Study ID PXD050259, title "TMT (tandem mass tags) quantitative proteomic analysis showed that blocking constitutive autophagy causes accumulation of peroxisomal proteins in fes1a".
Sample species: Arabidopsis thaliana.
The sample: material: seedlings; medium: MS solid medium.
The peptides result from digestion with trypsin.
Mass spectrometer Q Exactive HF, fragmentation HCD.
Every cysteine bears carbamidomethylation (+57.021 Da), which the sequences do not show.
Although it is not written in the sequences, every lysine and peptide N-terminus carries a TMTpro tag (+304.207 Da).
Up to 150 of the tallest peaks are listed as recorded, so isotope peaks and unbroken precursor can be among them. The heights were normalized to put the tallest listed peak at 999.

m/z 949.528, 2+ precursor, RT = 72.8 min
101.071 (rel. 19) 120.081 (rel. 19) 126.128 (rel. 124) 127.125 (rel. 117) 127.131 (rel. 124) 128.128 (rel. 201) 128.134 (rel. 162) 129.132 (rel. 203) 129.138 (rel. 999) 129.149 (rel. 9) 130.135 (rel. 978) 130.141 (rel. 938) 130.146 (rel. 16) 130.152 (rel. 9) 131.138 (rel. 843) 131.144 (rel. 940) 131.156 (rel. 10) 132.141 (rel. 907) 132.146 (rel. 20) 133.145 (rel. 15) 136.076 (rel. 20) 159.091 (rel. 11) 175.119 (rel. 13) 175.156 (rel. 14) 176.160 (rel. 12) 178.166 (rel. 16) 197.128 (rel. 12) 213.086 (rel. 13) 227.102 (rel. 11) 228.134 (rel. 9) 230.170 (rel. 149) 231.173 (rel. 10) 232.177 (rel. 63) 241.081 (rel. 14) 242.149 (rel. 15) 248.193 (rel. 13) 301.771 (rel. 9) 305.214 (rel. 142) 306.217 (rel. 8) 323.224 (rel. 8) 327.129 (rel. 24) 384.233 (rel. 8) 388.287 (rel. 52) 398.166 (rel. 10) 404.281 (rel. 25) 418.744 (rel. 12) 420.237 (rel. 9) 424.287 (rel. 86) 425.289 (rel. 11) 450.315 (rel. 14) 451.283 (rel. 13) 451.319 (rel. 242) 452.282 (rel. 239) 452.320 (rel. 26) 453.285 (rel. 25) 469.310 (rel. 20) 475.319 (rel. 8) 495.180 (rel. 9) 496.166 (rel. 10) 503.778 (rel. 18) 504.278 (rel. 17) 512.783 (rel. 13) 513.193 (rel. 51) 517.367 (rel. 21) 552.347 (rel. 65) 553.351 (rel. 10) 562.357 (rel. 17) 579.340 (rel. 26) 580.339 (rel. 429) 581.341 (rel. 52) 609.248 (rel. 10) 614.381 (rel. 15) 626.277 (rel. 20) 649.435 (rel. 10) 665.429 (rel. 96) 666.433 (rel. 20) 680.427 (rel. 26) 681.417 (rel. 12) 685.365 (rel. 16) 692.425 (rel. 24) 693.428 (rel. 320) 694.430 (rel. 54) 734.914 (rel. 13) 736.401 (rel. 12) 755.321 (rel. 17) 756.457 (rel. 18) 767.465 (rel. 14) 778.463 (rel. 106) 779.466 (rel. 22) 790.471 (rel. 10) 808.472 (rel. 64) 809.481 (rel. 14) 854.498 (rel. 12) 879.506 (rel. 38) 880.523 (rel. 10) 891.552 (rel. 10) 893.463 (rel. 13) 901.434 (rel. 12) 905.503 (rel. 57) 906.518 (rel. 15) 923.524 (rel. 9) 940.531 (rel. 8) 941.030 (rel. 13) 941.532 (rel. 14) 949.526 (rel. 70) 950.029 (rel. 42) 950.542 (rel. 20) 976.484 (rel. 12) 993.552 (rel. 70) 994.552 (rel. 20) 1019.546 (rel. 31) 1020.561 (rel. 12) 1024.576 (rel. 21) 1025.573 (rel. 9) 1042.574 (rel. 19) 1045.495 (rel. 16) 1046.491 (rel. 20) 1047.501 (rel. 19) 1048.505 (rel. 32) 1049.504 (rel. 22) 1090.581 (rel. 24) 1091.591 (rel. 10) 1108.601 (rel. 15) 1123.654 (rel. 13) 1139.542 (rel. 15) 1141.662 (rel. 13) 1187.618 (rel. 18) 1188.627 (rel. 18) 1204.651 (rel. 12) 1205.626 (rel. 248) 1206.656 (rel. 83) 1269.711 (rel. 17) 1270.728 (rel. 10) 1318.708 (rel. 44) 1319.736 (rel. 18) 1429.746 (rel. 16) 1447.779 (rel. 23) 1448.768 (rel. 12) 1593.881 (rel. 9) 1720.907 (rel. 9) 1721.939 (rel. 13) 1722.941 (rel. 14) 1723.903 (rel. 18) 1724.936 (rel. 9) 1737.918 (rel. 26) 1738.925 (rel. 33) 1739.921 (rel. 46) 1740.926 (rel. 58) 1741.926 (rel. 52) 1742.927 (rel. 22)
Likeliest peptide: FQLPDNADLEK
Probability correct: 99%
Modifications: only the fixed ones
Calculated mass: 1897.0442 Da
Intensity explained: 81%
Taxon: Arabidopsis thaliana
Precursor neutral mass: 1897.041 Da
Ions assigned: 451.319 (y1 +K), 808.472 (y4 +DLE), 879.506 (y5 +A), 993.552 (y6 +N), 452.282 (b1 +F), 580.339 (b2 +Q), 693.428 (b3 +L), 790.471 (b4 +P), 905.503 (b5 +D), 1019.546 (b6 +N), 1090.581 (b7 +A), 1318.708 (b9 +DL), 562.357 (y2-H2O), 424.287 (a1), 552.347 (a2), 665.429 (a3), 940.531 (parent-H2O++), 949.526 (parent++), 213.086 (internal PD), 242.149 (internal QL), 327.129 (internal PDN), 398.166 (internal PDNA), 513.193 (internal PDNAD), 626.277 (internal PDNADL), 101.071 (Imm-Q), 120.081 (Imm-F), 305.214 (whole tag), 126.128 (tag reporter), 127.125 (tag reporter), 127.131 (tag reporter), 128.128 (tag reporter), 128.134 (tag reporter), 129.132 (tag reporter), 129.138 (tag reporter), 130.135 (tag reporter), 130.141 (tag reporter), 130.146 (tag reporter), 131.138 (tag reporter), 131.144 (tag reporter), 132.141 (tag reporter), 132.146 (tag reporter), 133.145 (tag reporter), 306.217 (whole tag isotope), 425.289 (a1 isotope), 452.320 (y1 isotope), 453.285 (b1 isotope), 553.351 (a2 isotope), 581.341 (b2 isotope), 666.433 (a3 isotope), 694.430 (b3 isotope), 809.481 (y4 isotope), 941.030 (parent-H2O++ isotope), 941.532 (parent-H2O++ 2nd isotope), 950.029 (parent++ isotope), 994.552 (y6 isotope), 1091.591 (b7 isotope)